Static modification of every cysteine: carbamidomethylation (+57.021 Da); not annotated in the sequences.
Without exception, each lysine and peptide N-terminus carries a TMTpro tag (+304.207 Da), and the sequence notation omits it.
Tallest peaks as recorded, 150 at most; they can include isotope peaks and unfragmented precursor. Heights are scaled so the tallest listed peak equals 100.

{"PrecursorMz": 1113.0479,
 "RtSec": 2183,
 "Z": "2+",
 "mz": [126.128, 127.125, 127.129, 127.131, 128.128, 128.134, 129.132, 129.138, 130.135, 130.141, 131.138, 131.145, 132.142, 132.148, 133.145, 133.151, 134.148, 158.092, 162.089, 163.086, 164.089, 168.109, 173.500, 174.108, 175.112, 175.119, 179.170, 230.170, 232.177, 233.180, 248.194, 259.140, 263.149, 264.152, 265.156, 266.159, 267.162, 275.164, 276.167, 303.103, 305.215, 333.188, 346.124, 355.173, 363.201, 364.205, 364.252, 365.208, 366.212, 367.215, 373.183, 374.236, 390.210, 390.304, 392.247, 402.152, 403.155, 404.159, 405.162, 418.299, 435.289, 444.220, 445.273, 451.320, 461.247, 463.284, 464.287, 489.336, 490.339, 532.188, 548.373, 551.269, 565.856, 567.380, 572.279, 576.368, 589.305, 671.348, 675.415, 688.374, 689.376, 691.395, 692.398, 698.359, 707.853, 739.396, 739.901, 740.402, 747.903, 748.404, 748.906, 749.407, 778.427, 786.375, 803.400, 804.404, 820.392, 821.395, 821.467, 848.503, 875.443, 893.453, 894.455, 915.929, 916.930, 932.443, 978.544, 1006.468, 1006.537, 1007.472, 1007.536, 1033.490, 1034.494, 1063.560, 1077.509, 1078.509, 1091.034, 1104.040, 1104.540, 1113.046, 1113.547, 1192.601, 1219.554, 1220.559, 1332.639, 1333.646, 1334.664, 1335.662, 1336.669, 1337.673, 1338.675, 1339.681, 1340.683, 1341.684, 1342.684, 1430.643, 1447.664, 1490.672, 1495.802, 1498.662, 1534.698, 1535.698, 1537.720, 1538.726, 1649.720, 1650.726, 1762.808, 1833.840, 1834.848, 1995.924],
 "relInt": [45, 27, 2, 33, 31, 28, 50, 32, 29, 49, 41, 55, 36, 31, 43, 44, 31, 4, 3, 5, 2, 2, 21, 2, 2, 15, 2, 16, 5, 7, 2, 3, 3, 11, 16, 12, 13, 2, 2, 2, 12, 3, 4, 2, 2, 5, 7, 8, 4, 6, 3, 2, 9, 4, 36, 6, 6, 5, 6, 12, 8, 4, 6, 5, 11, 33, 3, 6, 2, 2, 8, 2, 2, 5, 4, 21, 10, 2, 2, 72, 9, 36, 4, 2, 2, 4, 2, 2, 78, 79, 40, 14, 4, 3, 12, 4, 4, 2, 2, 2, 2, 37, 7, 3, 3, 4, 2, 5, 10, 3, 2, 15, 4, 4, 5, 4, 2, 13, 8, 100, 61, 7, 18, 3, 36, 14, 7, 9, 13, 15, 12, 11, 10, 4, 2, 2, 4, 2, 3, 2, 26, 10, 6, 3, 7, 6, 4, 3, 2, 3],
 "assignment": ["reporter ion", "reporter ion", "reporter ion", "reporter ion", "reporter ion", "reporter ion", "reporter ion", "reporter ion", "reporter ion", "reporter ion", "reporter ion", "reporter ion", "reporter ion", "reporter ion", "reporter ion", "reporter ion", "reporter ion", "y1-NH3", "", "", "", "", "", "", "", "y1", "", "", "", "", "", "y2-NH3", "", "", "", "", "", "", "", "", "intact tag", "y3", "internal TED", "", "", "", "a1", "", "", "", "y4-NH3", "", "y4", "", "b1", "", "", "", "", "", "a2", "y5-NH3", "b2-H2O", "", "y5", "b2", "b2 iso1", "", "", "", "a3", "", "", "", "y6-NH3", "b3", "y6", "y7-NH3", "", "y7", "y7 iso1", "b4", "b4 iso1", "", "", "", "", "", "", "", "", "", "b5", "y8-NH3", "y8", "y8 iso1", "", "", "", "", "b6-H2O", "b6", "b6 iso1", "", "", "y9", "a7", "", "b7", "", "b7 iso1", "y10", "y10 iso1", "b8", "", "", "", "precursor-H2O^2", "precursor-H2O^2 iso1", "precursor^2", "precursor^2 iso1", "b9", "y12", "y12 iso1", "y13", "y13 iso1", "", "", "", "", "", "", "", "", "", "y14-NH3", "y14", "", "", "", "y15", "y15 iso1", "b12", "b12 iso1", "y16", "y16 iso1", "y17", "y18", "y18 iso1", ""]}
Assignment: SAIDSDIGETEDVQAGGTR, probability 0.99
Calculated monoisotopic mass: 2224.0780 Da | Precursor mass error: +1.5 ppm | Share of listed intensity explained: 71% | Cleavages seen: 17 of 18 | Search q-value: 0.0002 | Species: Rattus norvegicus

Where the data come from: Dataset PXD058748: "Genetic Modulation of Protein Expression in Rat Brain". Source organism: Rattus norvegicus. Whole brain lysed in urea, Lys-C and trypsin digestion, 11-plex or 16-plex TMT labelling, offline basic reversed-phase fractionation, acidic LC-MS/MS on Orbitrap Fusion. Experimental condition: material: whole brain. Proteolysis: trypsin. Fragmentation was carried out by HCD, with Orbitrap Fusion as the instrument.